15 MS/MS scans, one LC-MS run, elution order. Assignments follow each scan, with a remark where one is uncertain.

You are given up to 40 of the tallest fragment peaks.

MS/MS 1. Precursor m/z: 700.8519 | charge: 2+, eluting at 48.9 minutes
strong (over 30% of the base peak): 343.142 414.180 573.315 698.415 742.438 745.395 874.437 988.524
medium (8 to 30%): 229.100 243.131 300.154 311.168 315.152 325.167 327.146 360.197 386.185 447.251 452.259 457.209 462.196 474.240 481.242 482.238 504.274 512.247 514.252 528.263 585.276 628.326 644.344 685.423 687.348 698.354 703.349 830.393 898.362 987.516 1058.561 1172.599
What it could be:
- (+26.02)-MANAIETAVNQGR (confidence 0.90)
Modified residues: an acetaldehyde adduct on the N-terminus; Precursor mass error: +1.0 ppm; Order taken from the database: M1-A2, Q11-R13
Annotated peaks:
m/z 229.10: b2
m/z 243.13: internal IE
m/z 315.15: a3
m/z 343.14: b3
m/z 360.20: y3
m/z 386.19: a4
m/z 414.18: b4
m/z 457.21: y4-NH3
m/z 474.24: y4
m/z 573.32: y5
m/z 644.34: y6
m/z 745.40: y7
m/z 874.44: y8
m/z 987.52: y9
m/z 1058.56: y10
m/z 1172.60: y11

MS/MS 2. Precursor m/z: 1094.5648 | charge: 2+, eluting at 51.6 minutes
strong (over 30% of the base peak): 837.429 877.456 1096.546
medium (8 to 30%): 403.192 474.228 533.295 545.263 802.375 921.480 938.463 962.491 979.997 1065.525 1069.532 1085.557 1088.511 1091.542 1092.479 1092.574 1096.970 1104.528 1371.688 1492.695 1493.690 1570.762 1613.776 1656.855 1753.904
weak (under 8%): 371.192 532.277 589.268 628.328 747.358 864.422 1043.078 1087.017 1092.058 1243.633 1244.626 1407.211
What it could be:
- ISFSPPATGLLNQNSGASADIK (confidence 0.60)
Annotated peaks:
m/z 532.28: b5
m/z 533.30: y5
m/z 877.46: y18^2
m/z 1085.56: precursor-H2O^2
m/z 1104.53: y11
m/z 1656.86: y17
m/z 1753.90: y18

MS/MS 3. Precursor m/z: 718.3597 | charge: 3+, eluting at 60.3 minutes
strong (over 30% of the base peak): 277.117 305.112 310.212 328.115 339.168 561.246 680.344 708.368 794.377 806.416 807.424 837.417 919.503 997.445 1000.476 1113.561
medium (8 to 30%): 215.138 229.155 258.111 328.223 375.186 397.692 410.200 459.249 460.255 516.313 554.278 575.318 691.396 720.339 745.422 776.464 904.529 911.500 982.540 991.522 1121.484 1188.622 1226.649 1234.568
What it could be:
- (+26.02)-TQTTHAQPDDLIDFFHLK (confidence 0.30)
Annotated peaks:
m/z 328.12: internal PDD
m/z 339.17: b3-H2O
m/z 397.69: b7^2
m/z 460.26: y7^2
m/z 554.28: internal PDDLI
m/z 561.25: b10^2
m/z 680.34: y11^2
m/z 691.40: y5
m/z 794.38: b7
m/z 806.42: y6
m/z 919.50: y7
m/z 1121.48: b10
m/z 1234.57: b11

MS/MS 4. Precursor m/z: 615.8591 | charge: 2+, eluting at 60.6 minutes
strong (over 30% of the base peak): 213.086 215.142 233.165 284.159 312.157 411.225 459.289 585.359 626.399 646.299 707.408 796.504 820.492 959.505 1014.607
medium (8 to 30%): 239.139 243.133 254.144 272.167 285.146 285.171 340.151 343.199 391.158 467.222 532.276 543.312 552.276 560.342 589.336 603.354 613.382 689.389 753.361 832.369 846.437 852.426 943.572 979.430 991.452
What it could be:
- (+26.02)-EGVVIFTGALAK (confidence 0.90)
Modified residues: an acetaldehyde adduct on the N-terminus; Precursor mass error: +1.4 ppm; Order taken from the database: E1-G2, G8-K12
Annotated peaks:
m/z 213.09: b2
m/z 284.16: a3
m/z 312.16: b3
m/z 343.20: internal TGAL
m/z 411.23: b4
m/z 459.29: y5
m/z 543.31: y6-NH3
m/z 560.34: y6
m/z 689.39: y7-H2O
m/z 707.41: y7
m/z 820.49: y8

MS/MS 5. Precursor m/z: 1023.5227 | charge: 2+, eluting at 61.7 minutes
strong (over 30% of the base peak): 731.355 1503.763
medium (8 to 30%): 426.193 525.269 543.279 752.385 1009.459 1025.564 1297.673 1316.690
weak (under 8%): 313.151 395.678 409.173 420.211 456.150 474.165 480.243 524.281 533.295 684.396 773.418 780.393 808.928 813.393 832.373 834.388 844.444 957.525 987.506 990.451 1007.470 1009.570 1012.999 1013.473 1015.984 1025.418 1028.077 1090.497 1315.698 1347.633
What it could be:
- GADVSLPATNYLIPVDTN(+0.98)GK (confidence 0.70)
Annotated peaks:
m/z 420.21: y4
m/z 525.27: b6-H2O
m/z 543.28: b6
m/z 731.36: y7
m/z 752.39: y14^2
m/z 808.93: y15^2
m/z 844.44: y8
m/z 957.53: y9
m/z 1297.67: b13-H2O
m/z 1315.70: b13
m/z 1503.76: y14

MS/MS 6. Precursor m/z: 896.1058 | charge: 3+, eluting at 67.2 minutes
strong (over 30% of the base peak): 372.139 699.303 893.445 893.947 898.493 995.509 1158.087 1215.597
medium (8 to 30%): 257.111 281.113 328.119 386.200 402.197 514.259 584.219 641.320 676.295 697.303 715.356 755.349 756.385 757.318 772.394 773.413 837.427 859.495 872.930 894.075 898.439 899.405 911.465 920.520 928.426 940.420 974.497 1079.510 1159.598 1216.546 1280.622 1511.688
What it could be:
- (+26.02)-TEDPDLPAFYYDPLIHPISNTNK (confidence 0.35)
Annotated peaks:
m/z 257.11: b2
m/z 372.14: b3
m/z 584.22: b5
m/z 697.30: b6
m/z 756.39: y13^2
m/z 757.32: internal PAFYYD
m/z 772.39: y20^3
m/z 773.41: y7
m/z 893.45: y8-NH3
m/z 911.47: y15^2
m/z 995.51: y17^2
m/z 1158.09: y20^2
m/z 1215.60: y21^2

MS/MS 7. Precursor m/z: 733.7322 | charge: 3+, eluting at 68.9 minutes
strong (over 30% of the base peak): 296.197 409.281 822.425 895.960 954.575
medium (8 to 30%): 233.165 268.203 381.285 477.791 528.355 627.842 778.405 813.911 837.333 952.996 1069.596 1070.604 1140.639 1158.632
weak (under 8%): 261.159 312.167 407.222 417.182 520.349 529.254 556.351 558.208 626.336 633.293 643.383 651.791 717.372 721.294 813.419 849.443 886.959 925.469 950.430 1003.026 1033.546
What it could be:
- (+26.02)-LGVLFSSSQNADPHSLLFIK (confidence 0.40)
Annotated peaks:
m/z 233.17: internal LF-CO
m/z 261.16: internal LF
m/z 268.20: a3
m/z 296.20: b3
m/z 381.29: a4
m/z 409.28: b4
m/z 477.79: y8^2
m/z 520.35: y4
m/z 528.36: a5
m/z 556.35: b5
m/z 627.84: y11^2
m/z 643.38: b6
m/z 813.42: y15-H2O^2
m/z 813.91: y15-NH3^2
m/z 822.43: y15^2
m/z 886.96: y16-H2O^2
m/z 895.96: y16^2
m/z 954.58: y8
m/z 1069.60: y9
m/z 1070.60: y9 M+1
m/z 1140.64: y10

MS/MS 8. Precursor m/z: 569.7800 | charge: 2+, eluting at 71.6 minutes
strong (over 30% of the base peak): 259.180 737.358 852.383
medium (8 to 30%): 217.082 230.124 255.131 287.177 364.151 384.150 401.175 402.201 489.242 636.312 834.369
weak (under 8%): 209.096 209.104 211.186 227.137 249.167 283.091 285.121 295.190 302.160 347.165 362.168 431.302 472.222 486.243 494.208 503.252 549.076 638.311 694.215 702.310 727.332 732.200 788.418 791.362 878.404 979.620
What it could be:
- (+26.02)-FLDTFAQDR (confidence 0.80)
Annotated peaks:
m/z 217.08: internal DT
m/z 259.18: a2
m/z 287.18: b2
m/z 364.15: internal DTF
m/z 401.18: y3-NH3
m/z 402.20: b3
m/z 472.22: y4-NH3
m/z 489.24: y4
m/z 503.25: b4
m/z 636.31: y5
m/z 737.36: y6
m/z 834.37: y7-H2O
m/z 852.38: y7

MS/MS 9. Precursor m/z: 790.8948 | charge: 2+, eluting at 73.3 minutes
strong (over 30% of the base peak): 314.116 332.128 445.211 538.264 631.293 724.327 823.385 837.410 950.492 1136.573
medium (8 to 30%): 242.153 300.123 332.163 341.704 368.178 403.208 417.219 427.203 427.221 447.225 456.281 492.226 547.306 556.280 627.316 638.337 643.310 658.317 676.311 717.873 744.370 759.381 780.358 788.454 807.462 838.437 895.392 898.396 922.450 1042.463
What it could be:
- (+42.01)-ASMIWIIGEYAER (confidence 0.90)
Modified residues: acetylation on the N-terminus; Precursor mass error: +2.9 ppm; Order taken from the database: A1-M3, G8-E9, Y10-R13
Annotated peaks:
m/z 314.12: b3-H2O
m/z 332.13: b3
m/z 332.16: internal SMI
m/z 417.22: a4
m/z 427.20: b4-H2O
m/z 445.21: b4
m/z 538.26: y4
m/z 631.29: b5
m/z 724.33: y6
m/z 744.37: b6
m/z 837.41: y7
m/z 950.49: y8
m/z 1136.57: y9

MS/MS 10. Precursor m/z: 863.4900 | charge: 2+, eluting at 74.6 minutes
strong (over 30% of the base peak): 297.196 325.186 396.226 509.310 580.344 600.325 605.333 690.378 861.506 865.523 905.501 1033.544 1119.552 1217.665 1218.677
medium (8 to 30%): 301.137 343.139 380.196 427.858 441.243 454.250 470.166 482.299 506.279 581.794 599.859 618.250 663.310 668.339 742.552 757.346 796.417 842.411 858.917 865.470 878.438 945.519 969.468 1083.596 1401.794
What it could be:
- (+26.02)-QGIALALQSAADVLTTK (confidence 0.40)
Annotated peaks:
m/z 297.20: a3
m/z 325.19: b3
m/z 396.23: b4
m/z 509.31: b5
m/z 580.34: b6
m/z 600.33: y12-H2O^2
m/z 905.50: y9
m/z 1033.54: y10
m/z 1217.67: y12
m/z 1218.68: y12 M+1
m/z 1401.79: y14

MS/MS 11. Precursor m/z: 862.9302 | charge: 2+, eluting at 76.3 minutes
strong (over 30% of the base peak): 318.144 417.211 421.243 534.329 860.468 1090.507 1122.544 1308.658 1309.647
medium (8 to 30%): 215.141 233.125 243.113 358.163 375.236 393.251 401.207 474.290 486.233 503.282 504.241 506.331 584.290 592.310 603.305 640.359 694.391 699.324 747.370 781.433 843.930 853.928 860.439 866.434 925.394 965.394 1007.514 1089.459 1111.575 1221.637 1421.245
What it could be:
- (+42.01)-AFGVSVDFIDQELSR (confidence 0.90)
Modified residues: acetylation on the N-terminus; Precursor mass error: +2.4 ppm; Source protein: 26S proteasome non-ATPase regulatory subunit 6 homolog (RPN7, Q93Y35); Order taken from the database: A1-G3, D10-E12, L13-R15
Annotated peaks:
m/z 233.13: a2
m/z 243.11: b2-H2O
m/z 318.14: b3
m/z 375.24: y3
m/z 417.21: b4
m/z 486.23: b5-H2O
m/z 504.24: b5
m/z 603.31: b6
m/z 747.37: y6
m/z 853.93: precursor-H2O^2
m/z 860.44: y7
m/z 1007.51: y8
m/z 1122.54: y9
m/z 1308.66: y11

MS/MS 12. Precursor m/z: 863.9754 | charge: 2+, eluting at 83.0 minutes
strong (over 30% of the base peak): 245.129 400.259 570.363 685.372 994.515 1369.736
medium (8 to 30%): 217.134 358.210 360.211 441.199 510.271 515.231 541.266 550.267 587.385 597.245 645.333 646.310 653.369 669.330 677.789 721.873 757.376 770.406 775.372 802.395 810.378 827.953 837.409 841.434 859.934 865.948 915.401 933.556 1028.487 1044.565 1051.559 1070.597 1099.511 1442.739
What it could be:
- (+26.02)-FALPVEDM(+15.99)VLGLPVGK (confidence 0.40)
Annotated peaks:
m/z 217.13: a2
m/z 245.13: b2
m/z 358.21: b3
m/z 400.26: y4
m/z 441.20: internal PVED
m/z 570.36: y6
m/z 653.37: y13-CH4SO^2
m/z 685.37: y13^2
m/z 1044.57: y10
m/z 1369.74: y13

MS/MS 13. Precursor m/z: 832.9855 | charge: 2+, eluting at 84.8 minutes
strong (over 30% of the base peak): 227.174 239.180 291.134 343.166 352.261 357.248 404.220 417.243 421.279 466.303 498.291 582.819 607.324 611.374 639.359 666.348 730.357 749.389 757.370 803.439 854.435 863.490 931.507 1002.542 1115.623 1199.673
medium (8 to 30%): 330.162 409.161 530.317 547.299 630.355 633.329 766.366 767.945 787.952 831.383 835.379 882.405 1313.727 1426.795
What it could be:
- (+26.02)-IVLNPMSSLVDIPLK (confidence 0.40)
Annotated peaks:
m/z 239.18: b2
m/z 352.26: b3
m/z 357.25: y3
m/z 466.30: b4
m/z 1199.67: y11
m/z 1313.73: y12
m/z 1426.80: y13

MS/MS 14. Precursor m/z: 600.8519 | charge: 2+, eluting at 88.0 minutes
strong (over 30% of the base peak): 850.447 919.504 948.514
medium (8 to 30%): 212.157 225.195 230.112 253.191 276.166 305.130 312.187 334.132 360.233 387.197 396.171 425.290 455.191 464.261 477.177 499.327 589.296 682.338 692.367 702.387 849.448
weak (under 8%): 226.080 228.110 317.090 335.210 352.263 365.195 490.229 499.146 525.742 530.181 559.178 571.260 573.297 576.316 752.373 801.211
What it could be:
- (+26.02)-ILVFIVEEGR (confidence 0.80)
Annotated peaks:
m/z 225.20: a2
m/z 253.19: b2
m/z 352.26: b3
m/z 490.23: y4
m/z 499.33: b4
m/z 589.30: y5
m/z 702.39: y6
m/z 849.45: y7
m/z 948.51: y8

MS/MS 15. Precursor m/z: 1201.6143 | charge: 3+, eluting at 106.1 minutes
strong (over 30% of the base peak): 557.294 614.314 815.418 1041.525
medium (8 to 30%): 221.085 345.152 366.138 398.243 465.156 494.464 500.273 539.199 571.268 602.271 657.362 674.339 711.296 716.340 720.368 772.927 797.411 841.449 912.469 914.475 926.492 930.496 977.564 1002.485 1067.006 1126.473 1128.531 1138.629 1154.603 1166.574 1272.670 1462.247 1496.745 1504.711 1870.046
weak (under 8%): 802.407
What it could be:
- ALVSDSLEPLIIEYAELTM(+15.99)DDILEANIGPDTPK via the M+1 peak (confidence 0.90)
Modified residues: oxidation on M19; Order taken from the database: A1-E8, I12-I22, E24-A25, N26-I27, P29-K33
Annotated peaks:
m/z 557.29: y5
m/z 614.31: y6
m/z 797.41: b8-H2O
m/z 815.42: b8
m/z 841.45: y8
m/z 912.47: b9
m/z 1041.53: y10
m/z 1138.63: b11
m/z 1154.60: y11

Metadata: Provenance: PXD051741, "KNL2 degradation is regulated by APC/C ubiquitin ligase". The specimen is from Arabidopsis thaliana. Experimental condition: extract: IgG bead affinity purification, in-gel tryptic digest. Proteolytic enzyme: trypsin. Which instrument? maXis.